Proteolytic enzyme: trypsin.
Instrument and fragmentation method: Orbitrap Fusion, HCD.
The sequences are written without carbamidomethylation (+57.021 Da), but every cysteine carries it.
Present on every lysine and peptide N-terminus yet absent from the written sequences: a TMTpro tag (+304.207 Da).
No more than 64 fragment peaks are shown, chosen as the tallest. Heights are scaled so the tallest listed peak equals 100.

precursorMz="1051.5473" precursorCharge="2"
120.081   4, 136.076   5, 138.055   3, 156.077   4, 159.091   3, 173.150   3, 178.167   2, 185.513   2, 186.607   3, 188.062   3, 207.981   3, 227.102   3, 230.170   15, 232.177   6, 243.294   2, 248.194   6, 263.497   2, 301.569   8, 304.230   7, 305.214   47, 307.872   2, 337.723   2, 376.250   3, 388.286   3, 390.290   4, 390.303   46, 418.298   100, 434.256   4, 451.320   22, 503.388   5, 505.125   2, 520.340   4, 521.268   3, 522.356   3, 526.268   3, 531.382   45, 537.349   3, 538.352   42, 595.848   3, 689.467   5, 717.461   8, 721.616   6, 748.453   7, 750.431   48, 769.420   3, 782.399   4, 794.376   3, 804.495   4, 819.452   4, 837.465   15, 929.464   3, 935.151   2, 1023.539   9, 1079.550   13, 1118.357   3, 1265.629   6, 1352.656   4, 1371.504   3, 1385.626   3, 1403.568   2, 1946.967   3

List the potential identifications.
IIWSCDWSPDSK 99%

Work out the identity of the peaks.
159.091: imm W; 305.214: intact tag; 390.303: a(1); 418.298: b(1); 451.320: y(1); 503.388: a(2); 520.340: y(2)-H2O; 531.382: b(2); 538.352: y(2); 689.467: a(3); 717.461: b(3); 750.431: y(4); 804.495: b(4); 819.452: y(5)-H2O; 837.465: y(5); 1023.539: y(6); 1079.550: b(6); 1265.629: b(7); 1352.656: b(8); 1385.626: y(9)

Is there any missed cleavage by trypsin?
Count: 0.